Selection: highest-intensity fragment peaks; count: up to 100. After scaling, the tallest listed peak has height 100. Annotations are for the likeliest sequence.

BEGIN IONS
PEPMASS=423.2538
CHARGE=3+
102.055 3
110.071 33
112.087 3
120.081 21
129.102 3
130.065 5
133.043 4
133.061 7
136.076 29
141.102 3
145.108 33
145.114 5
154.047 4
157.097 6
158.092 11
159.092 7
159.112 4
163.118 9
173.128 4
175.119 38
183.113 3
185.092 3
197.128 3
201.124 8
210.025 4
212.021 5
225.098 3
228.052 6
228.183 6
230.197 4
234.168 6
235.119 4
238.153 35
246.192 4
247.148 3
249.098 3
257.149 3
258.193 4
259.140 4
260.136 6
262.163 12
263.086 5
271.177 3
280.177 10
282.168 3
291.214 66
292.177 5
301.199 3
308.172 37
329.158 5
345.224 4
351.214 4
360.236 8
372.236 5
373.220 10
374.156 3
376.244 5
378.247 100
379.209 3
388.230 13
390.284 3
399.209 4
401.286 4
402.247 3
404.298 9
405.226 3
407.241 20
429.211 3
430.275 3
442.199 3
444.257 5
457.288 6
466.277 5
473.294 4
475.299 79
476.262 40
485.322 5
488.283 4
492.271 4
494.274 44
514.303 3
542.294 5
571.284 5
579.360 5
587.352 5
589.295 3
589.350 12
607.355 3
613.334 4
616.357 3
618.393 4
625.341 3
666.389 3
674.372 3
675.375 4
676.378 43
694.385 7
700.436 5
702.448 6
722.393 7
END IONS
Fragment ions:
ion	m/z
y1 +K[iTRAQ4plex]	291.214
y2 +S	378.247
y3 +P	475.299
y3²⁺	238.153
b1 +[iTRAQ4plex]-Y	308.172
b2 +V	407.241
b3 +S	494.274
b4 +I	607.355
b5 +S	694.385
y2-H2O	360.236
y3-H2O	457.288
b3-H2O	476.262
b4-H2O	589.350
b5-H2O	676.378
a1	280.177
a3	466.277
a4	579.360
a5	666.389
internal-PS-CO	157.097
internal-SI-CO	173.128
internal-SI-H2O	183.113
internal-PS	185.092
internal-VP	197.128
internal-SI	201.124
imm(Y)	136.076
tag ion	145.108
Possible identities:
#1 [iTRAQ4plex]-YVSISVPSK[iTRAQ4plex] (confidence 99%)
Molecular formula: C53[13C]6H98N12[15N]2O16; Monoisotopic mass: 1266.7427 Da; Bonds covered: 8 of 8; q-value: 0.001; Taxon: Mus musculus

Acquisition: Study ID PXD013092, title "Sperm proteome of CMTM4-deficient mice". The biological source of the sample is Mus musculus. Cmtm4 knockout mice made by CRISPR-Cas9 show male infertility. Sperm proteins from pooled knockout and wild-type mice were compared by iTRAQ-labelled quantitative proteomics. Experimental condition: material: sperm; itraq mix: Cmtm4 knockout and wild type. Digestion enzyme: trypsin. Spectra were acquired on Q Exactive.